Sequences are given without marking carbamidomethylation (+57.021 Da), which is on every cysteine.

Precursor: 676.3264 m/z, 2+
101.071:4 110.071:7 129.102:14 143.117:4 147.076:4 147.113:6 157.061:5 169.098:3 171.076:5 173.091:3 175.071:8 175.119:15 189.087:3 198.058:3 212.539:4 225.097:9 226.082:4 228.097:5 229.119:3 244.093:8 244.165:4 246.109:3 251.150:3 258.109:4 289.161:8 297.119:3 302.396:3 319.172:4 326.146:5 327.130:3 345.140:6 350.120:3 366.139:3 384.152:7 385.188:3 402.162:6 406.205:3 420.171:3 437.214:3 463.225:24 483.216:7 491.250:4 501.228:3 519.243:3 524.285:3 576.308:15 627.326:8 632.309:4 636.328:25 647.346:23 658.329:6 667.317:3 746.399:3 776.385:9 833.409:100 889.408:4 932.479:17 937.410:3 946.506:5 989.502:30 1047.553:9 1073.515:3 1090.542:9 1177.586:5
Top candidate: SSSTGVGEALGSGSR
Confidence: 99%
Could also be: none in contention
Formula: C52H90N18O24 | Calculated monoisotopic mass: 1350.6375 Da | Intensity explained: 62%
Annotated peaks:
101.071 4 n/a
110.071 7 n/a
129.102 14 n/a
143.117 4 n/a
147.076 4 a2+
147.113 6 n/a
157.061 5 b2-H2O+
169.098 3 n/a
171.076 5 ST-H2O internal
173.091 3 n/a
175.071 8 b2+
175.119 15 y1+
189.087 3 ST internal
198.058 3 n/a
212.539 4 n/a
225.097 9 n/a
226.082 4 n/a
228.097 5 STG-H2O internal
229.119 3 n/a
244.093 8 b3-H2O+
244.165 4 n/a
246.109 3 STG internal
251.150 3 n/a
258.109 4 GEA internal
289.161 8 n/a
297.119 3 n/a
302.396 3 n/a
319.172 4 y3+
326.146 5 n/a
327.130 3 n/a
345.140 6 b4-H2O+
350.120 3 n/a
366.139 3 n/a
384.152 7 n/a
385.188 3 n/a
402.162 6 b5-H2O+
406.205 3 y4+
420.171 3 b5+
437.214 3 n/a
463.225 24 y5+
483.216 7 n/a
491.250 4 a6+
501.228 3 b6-H2O+
519.243 3 b6+
524.285 3 n/a
576.308 15 y6+
627.326 8 n/a
632.309 4 n/a
636.328 25 n/a
647.346 23 y7+
658.329 6 n/a
667.317 3 precursor-H2O++
746.399 3 n/a
776.385 9 y8+
833.409 100 y9+
889.408 4 n/a
932.479 17 y10+
937.410 3 n/a
946.506 5 n/a
989.502 30 y11+
1047.553 9 n/a
1073.515 3 y12-NH3+
1090.542 9 n/a
1177.586 5 y13+

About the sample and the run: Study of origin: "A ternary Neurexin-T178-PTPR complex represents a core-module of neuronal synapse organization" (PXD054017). Species listed for the study: Mus musculus and Rattus norvegicus. Sample conditions: material: brain membrane fraction; treatment: none (input membranes); method: Q Exactive HF-X, HCD top25. For digestion, trypsin was used. The spectra were recorded with HCD fragmentation.